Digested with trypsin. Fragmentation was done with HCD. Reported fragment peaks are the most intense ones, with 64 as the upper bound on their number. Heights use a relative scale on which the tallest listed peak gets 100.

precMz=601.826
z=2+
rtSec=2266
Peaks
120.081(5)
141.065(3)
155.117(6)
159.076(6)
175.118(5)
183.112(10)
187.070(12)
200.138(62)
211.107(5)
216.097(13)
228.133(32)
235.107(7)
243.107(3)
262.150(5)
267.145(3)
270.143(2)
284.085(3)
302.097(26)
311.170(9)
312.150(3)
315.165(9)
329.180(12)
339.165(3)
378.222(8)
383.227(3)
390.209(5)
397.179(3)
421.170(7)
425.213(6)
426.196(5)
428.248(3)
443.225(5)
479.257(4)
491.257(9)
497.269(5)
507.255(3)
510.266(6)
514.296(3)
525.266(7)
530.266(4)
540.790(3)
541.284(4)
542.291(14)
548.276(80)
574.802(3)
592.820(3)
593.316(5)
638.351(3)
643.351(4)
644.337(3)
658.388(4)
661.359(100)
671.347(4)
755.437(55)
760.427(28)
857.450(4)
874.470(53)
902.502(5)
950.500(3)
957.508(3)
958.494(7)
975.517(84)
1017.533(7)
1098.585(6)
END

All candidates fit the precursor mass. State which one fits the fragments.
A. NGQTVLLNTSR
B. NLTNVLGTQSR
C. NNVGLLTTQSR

Answer: B, NLTNVLGTQSR.

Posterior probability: 99%
Annotated peaks: 175.118: y1; 262.150: y2; 390.209: y3; 491.257: y4; 548.276: y5; 661.359: y6; 760.427: y7; 874.470: y8; 975.517: y9; 228.133: b2; 329.180: b3; 443.225: b4; 542.291: b5; 530.266: y5-18; 643.351: y6-18; 644.337: y6-17; 857.450: y8-17; 957.508: y9-18; 958.494: y9-17; 479.257: y9-18(2+); 211.107: b2-17; 311.170: b3-18; 425.213: b4-18; 426.196: b4-17; 525.266: b5-17; 638.351: b6-17; 200.138: a2; 514.296: a5; 592.820: prec-18(2+); 593.316: prec-17(2+); 141.065: GT-18 internal; 159.076: GT internal; 216.097: TN internal; 315.165: TNV internal; 428.248: LTNV internal